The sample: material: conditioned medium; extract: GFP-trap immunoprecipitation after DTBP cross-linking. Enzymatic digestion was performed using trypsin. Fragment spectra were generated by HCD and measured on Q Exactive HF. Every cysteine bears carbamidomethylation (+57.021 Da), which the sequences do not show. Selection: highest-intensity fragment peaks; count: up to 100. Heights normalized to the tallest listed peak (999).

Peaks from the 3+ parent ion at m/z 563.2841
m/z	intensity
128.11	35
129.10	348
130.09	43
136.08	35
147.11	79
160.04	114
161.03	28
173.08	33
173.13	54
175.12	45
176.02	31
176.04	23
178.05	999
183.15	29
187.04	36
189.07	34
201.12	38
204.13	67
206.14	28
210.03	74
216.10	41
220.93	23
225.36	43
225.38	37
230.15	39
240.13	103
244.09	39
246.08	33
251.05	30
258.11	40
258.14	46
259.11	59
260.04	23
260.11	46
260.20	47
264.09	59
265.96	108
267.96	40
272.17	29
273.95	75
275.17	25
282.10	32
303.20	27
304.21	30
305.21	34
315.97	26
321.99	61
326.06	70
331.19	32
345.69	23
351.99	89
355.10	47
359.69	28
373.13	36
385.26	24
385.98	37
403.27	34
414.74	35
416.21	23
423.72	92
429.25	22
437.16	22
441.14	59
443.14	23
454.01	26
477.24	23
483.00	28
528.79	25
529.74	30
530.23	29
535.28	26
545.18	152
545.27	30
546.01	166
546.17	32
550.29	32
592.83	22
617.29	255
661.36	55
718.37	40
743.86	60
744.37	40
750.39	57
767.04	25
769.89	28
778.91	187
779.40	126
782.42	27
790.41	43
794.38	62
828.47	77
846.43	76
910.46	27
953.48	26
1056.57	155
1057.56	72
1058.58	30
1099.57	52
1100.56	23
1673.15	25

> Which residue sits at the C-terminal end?
Residue: lysine (K).

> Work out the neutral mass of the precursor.
1686.830 Da. Working: subtract the proton mass 1.00728 from the m/z, then multiply by 3.

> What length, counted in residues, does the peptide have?
It contains 16 residues.

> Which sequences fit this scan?
MGGEEKPIGAGEEKQK
Confidence: high, 99%
Next best: none found

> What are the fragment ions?
147.11 = y1; 275.17 = y2; 403.27 = y3; 661.36 = y5; 718.37 = y6; 359.69 = y6 2+; 846.43 = y8; 423.72 = y8 2+; 1056.57 = y10; 528.79 = y10 2+; 592.83 = y11 2+; 750.39 = y14 2+; 778.91 = y15 2+; 189.07 = b2; 129.10 = y1-H2O; 130.09 = y1-NH3; 258.14 = y2-NH3; 385.26 = y3-H2O; 769.89 = y15-H2O 2+

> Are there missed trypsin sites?
1: after K14.

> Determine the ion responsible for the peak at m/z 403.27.
The m/z 403.27 peak is y3, meaning the last 3 residues (KQK), charge 1+.